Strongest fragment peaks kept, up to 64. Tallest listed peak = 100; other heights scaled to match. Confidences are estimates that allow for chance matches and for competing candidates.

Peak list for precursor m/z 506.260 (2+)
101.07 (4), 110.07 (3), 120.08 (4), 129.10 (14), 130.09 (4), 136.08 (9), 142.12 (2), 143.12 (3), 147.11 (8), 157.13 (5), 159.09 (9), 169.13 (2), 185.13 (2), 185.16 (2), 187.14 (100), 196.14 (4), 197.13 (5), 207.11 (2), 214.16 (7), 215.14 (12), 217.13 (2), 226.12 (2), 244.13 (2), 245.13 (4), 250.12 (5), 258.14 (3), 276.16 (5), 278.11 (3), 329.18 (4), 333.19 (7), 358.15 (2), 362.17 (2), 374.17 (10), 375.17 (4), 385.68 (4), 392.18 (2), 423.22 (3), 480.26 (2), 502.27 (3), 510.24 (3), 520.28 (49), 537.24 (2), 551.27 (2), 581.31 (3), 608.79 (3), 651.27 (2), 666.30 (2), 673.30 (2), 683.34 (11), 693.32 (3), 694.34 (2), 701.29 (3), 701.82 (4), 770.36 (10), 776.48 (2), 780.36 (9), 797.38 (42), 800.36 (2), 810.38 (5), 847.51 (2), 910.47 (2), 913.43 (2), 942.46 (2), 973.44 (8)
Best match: TINYPFEK [0.99]
PTMs: none | Calculated monoisotopic mass: 1010.5073 Da | Cleavages seen: 7 of 7 | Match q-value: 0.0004 | Organism: Homo sapiens | Neutral mass: 1010.505 Da | Termini: one end was not made by the enzyme | Stretches of unproven order: none
Interpreted peaks:
101.07 4 ?
110.07 3 ?
120.08 4 imm F
129.10 14 y1-H2O
130.09 4 y1-NH3
136.08 9 imm Y
142.12 2 ?
143.12 3 ?
147.11 8 y1
157.13 5 ?
159.09 9 ?
169.13 2 ?
185.13 2 ?
185.16 2 ?
187.14 100 a2
196.14 4 ?
197.13 5 b2-H2O
207.11 2 ?
214.16 7 ?
215.14 12 b2
217.13 2 internal PF-CO
226.12 2 ?
244.13 2 ?
245.13 4 internal PF
250.12 5 internal NY-CO
258.14 3 y2-H2O
276.16 5 y2
278.11 3 internal NY
329.18 4 b3
333.19 7 ?
358.15 2 ?
362.17 2 ?
374.17 10 internal PFE
375.17 4 ?
385.68 4 ?
392.18 2 ?
423.22 3 y3
480.26 2 ?
502.27 3 y4-H2O
510.24 3 ?
520.28 49 y4
537.24 2 ?
551.27 2 ?
581.31 3 ?
608.79 3 ?
651.27 2 ?
666.30 2 ?
673.30 2 ?
683.34 11 y5
693.32 3 ?
694.34 2 ?
701.29 3 ?
701.82 4 ?
770.36 10 ?
776.48 2 ?
780.36 9 y6-NH3
797.38 42 y6
800.36 2 ?
810.38 5 ?
847.51 2 ?
910.47 2 y7
913.43 2 ?
942.46 2 ?
973.44 8 ?

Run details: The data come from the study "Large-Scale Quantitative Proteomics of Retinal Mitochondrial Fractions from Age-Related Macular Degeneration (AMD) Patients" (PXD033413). The sample was sourced from Homo sapiens. Sample conditions: material: retinal pigment epithelium, organelle-enriched fraction; clinical group: early AMD (Minnesota Grading System stage 2). Proteins were subjected to digestion with trypsin. For these measurements the instrument was Orbitrap Fusion Lumos.